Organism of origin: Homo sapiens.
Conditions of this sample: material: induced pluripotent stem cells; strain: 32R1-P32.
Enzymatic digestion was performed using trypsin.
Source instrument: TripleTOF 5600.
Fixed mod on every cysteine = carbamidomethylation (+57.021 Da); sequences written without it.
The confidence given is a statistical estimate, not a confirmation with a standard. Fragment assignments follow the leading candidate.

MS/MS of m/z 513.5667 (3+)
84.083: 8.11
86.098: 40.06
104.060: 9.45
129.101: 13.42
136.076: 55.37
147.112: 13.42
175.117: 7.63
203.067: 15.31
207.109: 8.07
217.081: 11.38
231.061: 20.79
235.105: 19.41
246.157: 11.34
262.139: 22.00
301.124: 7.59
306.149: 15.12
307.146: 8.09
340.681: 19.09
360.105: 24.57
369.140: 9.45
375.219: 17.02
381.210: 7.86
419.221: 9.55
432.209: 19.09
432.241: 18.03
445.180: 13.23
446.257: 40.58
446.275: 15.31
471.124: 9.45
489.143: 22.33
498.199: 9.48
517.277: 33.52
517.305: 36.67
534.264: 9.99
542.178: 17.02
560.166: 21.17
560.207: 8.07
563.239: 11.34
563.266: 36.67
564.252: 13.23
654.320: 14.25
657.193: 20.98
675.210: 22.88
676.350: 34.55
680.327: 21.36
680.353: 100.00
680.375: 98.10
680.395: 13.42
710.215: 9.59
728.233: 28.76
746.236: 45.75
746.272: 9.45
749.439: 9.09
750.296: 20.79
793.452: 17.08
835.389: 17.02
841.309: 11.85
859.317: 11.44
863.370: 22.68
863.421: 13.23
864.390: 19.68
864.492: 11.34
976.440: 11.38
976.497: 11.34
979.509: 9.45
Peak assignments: {"86.098": "imm(L/I)", "129.101": "y1-H2O", "136.076": "imm(Y)", "147.112": "y1", "203.067": "a2", "231.061": "b2", "235.105": "int(YA)", "262.139": "y2", "340.681": "y6 2+", "360.105": "b3", "375.219": "y3", "446.257": "y4", "489.143": "b4", "517.305": "y5", "542.178": "b5-H2O", "657.193": "b6-H2O", "675.210": "b6", "680.353": "y6", "728.233": "b7-H2O", "746.236": "b7", "793.452": "y7", "841.309": "b8-H2O", "859.317": "b8", "864.492": "y8", "979.509": "y9"}
Proposed sequence: DDEEADAIYAALDK (confidence 90%)
Mods: none
Monoisotopic mass: 1537.6784 Da
Explained intensity: 50%
Cleavages seen: 12 of 13
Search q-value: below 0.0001